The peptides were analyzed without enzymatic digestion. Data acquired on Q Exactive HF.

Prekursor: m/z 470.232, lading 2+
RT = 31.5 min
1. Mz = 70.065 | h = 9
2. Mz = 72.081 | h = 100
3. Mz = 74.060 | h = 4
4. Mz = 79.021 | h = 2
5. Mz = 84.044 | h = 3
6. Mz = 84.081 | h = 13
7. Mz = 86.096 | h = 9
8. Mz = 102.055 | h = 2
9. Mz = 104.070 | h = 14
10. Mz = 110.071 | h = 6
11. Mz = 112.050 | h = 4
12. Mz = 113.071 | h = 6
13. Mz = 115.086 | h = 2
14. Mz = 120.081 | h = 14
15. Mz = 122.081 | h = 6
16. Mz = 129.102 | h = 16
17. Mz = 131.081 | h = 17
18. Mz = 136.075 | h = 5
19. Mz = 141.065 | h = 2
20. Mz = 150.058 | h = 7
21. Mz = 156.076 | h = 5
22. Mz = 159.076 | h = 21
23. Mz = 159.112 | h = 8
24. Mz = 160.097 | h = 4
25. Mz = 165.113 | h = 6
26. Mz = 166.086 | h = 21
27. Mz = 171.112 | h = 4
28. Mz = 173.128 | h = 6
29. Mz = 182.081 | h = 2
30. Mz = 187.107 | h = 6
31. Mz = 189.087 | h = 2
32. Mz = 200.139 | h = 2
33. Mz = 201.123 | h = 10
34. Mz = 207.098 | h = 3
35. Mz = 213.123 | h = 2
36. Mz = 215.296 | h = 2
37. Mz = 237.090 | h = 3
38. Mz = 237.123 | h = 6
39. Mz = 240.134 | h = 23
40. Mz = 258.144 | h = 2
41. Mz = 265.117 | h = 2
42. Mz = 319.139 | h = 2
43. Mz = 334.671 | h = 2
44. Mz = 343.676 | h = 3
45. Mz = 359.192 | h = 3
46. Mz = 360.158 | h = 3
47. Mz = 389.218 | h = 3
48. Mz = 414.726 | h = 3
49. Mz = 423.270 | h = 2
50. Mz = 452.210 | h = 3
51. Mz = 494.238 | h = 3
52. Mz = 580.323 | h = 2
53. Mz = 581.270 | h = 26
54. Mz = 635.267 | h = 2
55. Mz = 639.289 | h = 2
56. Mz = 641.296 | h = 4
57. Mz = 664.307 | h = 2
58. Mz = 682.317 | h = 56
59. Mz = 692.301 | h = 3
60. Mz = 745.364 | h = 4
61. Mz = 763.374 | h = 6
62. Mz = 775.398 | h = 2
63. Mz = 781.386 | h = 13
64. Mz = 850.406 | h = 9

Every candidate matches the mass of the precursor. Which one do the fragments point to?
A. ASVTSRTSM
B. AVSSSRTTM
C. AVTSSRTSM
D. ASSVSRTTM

Which one? A, ASVTSRTSM. Series b and y, matched ions: 9 for A, 4 for B, 6 for C and 3 for D.

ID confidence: 99%
Annotated peaks: y1 = 150.058 | y2 = 237.090 | y4 = 494.238 | y5 = 581.270 | y6 = 682.317 | y7 = 781.386 | b2 = 159.076 | b3 = 258.144 | b4 = 359.192 | y6-H2O = 664.307 | y7-H2O = 763.374 | y8-H2O = 850.406 | b2-H2O = 141.065 | b3-H2O = 240.134 | b7-NH3++ = 343.676 | a2 = 131.081 | int(SV-CO) = 159.112 | int(VT-CO) = 173.128 | int(SV) = 187.107 | int(TS) = 189.087 | int(VT) = 201.123 | imm(V) = 72.081 | imm(T) = 74.060